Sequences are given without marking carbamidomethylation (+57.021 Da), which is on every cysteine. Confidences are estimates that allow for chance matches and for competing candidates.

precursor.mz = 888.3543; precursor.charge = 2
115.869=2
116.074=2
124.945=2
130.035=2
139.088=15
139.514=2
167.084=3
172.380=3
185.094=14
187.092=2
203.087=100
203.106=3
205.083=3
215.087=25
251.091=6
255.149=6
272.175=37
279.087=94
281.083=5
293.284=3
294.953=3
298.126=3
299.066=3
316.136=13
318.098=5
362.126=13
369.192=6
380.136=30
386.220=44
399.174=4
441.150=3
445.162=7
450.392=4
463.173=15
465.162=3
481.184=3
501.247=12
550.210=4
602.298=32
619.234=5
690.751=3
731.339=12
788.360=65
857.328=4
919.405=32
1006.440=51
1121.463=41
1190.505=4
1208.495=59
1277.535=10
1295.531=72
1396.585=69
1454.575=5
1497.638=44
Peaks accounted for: 272.175 [y2+ +PR] | 386.220 [y3+ +N] | 501.247 [y4+ +D] | 602.298 [y5+ +T] | 731.339 [y6+ +E] | 788.360 [y7+ +G] | 919.405 [y8+ +M] | 1006.440 [y9+ +S] | 1121.463 [y10+ +D] | 1208.495 [y11+ +S] | 1295.531 [y12+ +S] | 1396.585 [y13+ +T] | 1497.638 [y14+ +T] | 279.087 [b2+ +MM[+15.9949]] | 380.136 [b3+ +T] | 481.184 [b4+ +T] | 255.149 [y2-NH3+] | 369.192 [y3-NH3+] | 1277.535 [y12-H2O+] | 215.087 [b2-CH4SO+] | 316.136 [b3-CH4SO+] | 362.126 [b3-H2O+] | 463.173 [b4-H2O+] | 550.210 [b5-H2O+] | 251.091 [a2+] | 185.094 [internal-TT-H2O] | 203.106 [internal-TT]
Best match: MM[+15.9949]TTSSDSMGETDNPR, probability 0.60 or M[+15.9949]MTTSSDSMGETDNPR, probability 0.40
The peaks do not settle the modification site.
Observed mass: 1774.694 Da

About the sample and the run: Organism(s): Homo sapiens. These are HCD spectra.